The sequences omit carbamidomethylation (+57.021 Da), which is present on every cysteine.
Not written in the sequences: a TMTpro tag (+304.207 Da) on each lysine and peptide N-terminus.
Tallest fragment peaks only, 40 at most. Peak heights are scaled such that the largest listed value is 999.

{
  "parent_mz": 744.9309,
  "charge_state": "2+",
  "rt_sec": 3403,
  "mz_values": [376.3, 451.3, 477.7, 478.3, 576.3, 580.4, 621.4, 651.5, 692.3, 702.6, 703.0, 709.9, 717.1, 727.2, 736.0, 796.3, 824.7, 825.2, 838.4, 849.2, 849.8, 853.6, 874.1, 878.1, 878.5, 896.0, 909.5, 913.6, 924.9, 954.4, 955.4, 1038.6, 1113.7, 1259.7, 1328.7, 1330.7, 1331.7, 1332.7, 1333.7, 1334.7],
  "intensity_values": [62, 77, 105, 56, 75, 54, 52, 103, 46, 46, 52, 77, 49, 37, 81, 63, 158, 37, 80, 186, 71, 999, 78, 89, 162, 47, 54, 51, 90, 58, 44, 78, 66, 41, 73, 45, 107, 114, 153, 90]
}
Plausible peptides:
1) AAEYVAEK: firm
Formula: C55[13C]14H111N11[15N]4O20
Precursor error: -0.6 ppm
Intensity explained: 20%
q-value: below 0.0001
Order not fixed by the main ion series: A2-E3, Y4-V5
Ions assigned: b1 376.3, y1 451.3, b3 576.3, y2 580.4, y3 651.5, p-H2O 2+ 736.0, b5 838.4, b6 909.5, y5 913.6, b7 1038.6, y7 1113.7

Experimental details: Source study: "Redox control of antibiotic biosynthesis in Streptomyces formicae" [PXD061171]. Sample species: Streptomyces formicae. Peptides were generated by digestion with trypsin. Fragmentation by CID; spectra measured on Orbitrap Eclipse. Fragment m/z values are accurate only to about 0.5.